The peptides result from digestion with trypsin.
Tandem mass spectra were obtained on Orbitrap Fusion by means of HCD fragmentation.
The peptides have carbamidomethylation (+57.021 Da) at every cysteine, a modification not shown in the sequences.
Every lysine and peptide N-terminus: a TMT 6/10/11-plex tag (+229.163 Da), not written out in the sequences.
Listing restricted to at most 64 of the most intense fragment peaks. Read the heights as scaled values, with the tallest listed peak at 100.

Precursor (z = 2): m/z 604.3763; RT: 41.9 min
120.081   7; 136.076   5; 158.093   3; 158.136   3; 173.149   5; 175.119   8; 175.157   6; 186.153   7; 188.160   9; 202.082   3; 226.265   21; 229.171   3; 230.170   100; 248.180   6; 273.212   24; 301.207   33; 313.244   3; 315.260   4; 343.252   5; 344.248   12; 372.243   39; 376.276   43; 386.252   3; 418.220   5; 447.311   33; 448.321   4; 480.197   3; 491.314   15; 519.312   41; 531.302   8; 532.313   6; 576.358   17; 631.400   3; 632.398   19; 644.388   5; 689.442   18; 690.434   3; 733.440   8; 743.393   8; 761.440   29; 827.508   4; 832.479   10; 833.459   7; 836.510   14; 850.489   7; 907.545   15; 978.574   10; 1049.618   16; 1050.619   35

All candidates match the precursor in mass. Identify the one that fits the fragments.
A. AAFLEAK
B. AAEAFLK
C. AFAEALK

Candidate A: AAFLEAK. Matched b and y ions per candidate: 12 for A, 6 for B and 6 for C.

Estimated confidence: confident
Annotation:
- imm F, 120.081
- tag ion, 230.170
- a1, 273.212
- b1, 301.207
- a2, 344.248
- b2, 372.243
- y1, 376.276
- y2, 447.311
- a3, 491.314
- b3, 519.312
- y3, 576.358
- b4, 632.398
- y4, 689.442
- b5, 761.440
- b6, 832.479
- y5, 836.510
- y6, 907.545